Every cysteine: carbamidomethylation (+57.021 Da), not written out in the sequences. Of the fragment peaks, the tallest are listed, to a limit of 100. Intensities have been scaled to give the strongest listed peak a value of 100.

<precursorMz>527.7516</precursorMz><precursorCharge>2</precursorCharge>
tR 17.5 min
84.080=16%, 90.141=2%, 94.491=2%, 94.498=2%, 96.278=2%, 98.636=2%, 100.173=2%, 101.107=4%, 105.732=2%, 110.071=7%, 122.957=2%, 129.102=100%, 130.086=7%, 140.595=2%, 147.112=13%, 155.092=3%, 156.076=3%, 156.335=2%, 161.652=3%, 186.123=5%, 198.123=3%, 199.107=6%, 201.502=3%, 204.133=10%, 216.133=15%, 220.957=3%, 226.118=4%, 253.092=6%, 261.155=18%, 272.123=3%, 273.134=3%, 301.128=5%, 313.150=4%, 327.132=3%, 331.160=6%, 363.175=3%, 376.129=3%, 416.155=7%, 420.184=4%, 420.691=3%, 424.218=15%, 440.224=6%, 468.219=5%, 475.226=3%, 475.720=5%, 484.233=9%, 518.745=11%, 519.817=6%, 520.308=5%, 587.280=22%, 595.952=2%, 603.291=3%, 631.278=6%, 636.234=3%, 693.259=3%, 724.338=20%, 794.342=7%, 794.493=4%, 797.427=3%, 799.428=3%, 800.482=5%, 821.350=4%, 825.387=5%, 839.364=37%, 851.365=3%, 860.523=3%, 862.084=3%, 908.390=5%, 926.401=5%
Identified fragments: y1 +K 147.112, y2 +G 204.133, y3 +G 261.155, y4 +Y 424.218, y5 +Y 587.280, y6 +H 724.338, y7 +D 839.364, y7^2 420.184, y8^2 +K 484.233, b2 +SK 216.133, b3 +D 331.160, b4 +H 468.219, b5 +Y 631.278, b6 +Y 794.342, b7 +G 851.365, b8 +G 908.390, y1-H2O 129.102, y1-NH3 130.086, y2-H2O 186.123, y7-H2O 821.350, y8-H2O^2 475.226, y8-NH3^2 475.720, b2-H2O 198.123, b2-NH3 199.107, b3-H2O 313.150, a4 440.224, p-H2O^2 518.745, int DH 253.092, int HY-CO 273.134, int HY 301.128, int YY 327.132, int DHY 416.155, imm K-NH3 84.080, imm K 101.107, imm H 110.071
Shortlist: {"SKDHYYGGK": "high, 99%"}
Calculated monoisotopic mass: 1053.4880 Da
Share of listed intensity explained: 79%
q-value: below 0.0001
Order not fixed by the main ion series: none

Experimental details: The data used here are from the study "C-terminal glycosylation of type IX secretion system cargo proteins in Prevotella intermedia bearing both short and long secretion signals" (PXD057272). The sample derives from Prevotella intermedia ATCC 25611 = DSM 20706. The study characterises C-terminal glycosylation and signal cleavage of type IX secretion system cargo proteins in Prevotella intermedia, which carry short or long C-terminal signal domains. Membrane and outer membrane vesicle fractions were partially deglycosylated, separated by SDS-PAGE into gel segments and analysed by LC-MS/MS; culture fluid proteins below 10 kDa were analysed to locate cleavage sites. Recorded for this sample: strain: ATCC 25611; medium: brain-heart infusion and tryptic soy broth with hemin, vitamin K and cysteine; time: 24 h growth. Proteolysis was carried out with trypsin. MS instrument: Orbitrap Fusion Lumos.